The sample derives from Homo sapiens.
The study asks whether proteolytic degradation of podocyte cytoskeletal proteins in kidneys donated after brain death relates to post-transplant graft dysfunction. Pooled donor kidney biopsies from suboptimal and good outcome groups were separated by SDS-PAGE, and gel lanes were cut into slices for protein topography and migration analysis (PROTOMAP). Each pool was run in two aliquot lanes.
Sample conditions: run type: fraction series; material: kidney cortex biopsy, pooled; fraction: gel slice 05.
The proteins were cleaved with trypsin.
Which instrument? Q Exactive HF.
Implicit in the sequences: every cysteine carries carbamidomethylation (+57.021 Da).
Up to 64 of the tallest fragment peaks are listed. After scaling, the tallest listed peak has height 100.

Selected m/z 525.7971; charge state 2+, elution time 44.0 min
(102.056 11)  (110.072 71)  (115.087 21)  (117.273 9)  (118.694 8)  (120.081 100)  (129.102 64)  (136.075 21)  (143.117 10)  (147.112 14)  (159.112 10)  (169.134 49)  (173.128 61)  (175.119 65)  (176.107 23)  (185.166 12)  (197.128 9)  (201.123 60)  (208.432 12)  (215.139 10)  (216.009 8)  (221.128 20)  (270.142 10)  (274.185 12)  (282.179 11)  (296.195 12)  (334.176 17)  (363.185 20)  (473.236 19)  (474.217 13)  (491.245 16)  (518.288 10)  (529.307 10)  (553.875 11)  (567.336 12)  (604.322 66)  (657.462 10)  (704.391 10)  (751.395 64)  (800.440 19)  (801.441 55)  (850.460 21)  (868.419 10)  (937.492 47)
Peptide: ISVFIQTDK (very high, 99%)
Molecular formula: C48H79N11O15 | Theoretical neutral mass: 1049.5757 Da | Precursor error: +3.7 ppm | Matched intensity: 52% | From protein: CD109 antigen (CD109, Q6YHK3) | Position in protein: 129-137
Fragment ions:
(102.056 11) [?]  (110.072 71) [?]  (115.087 21) [?]  (117.273 9) [?]  (118.694 8) [?]  (120.081 100) [imm(F)]  (129.102 64) [y1-H2O]  (136.075 21) [?]  (143.117 10) [?]  (147.112 14) [y1]  (159.112 10) [?]  (169.134 49) [?]  (173.128 61) [a2]  (175.119 65) [?]  (176.107 23) [?]  (185.166 12) [?]  (197.128 9) [?]  (201.123 60) [b2]  (208.432 12) [?]  (215.139 10) [?]  (216.009 8) [?]  (221.128 20) [?]  (270.142 10) [?]  (274.185 12) [?]  (282.179 11) [b3-H2O]  (296.195 12) [?]  (334.176 17) [internal SVF]  (363.185 20) [y3]  (473.236 19) [y4-H2O]  (474.217 13) [y4-NH3]  (491.245 16) [y4]  (518.288 10) [?]  (529.307 10) [?]  (553.875 11) [?]  (567.336 12) [?]  (604.322 66) [y5]  (657.462 10) [?]  (704.391 10) [?]  (751.395 64) [y6]  (800.440 19) [?]  (801.441 55) [?]  (850.460 21) [y7]  (868.419 10) [?]  (937.492 47) [y8]